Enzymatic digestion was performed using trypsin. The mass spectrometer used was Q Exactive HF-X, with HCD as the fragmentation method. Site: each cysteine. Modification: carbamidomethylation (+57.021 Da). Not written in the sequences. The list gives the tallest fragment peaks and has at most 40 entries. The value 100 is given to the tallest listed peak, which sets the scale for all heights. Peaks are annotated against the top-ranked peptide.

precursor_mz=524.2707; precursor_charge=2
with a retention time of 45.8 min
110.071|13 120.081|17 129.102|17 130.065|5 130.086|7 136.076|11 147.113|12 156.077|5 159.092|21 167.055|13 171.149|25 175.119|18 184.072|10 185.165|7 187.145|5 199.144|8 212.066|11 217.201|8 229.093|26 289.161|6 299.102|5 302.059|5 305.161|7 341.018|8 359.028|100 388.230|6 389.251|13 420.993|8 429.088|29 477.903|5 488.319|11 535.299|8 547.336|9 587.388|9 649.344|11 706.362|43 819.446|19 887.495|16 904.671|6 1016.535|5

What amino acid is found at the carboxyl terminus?
That is arginine (R).

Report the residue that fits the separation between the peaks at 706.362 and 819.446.
Gap of 113.084 observed, consistent with residue mass 113.084 for leucine or isoleucine (L/I).

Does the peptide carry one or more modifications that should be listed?
No.

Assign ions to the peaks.
imm. F	120.081
y1	175.119
b2-NH3	212.066
b2	229.093
y2	289.161
y3	388.230
y4	535.299
y5	649.344
y6	706.362
y7	819.446

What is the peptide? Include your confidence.
NNLGNFVNR
Estimated confidence: 99%

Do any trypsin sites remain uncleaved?
There are none.

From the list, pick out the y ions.
y1, y2, y3, y4, y5, y6 and y7.

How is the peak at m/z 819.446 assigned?
The signal at m/z 819.446 is annotated y7: the last 7 residues (LGNFVNR), charge 1+.

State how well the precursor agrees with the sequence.
The error is +1.1 ppm relative to the theoretical m/z of 524.2701.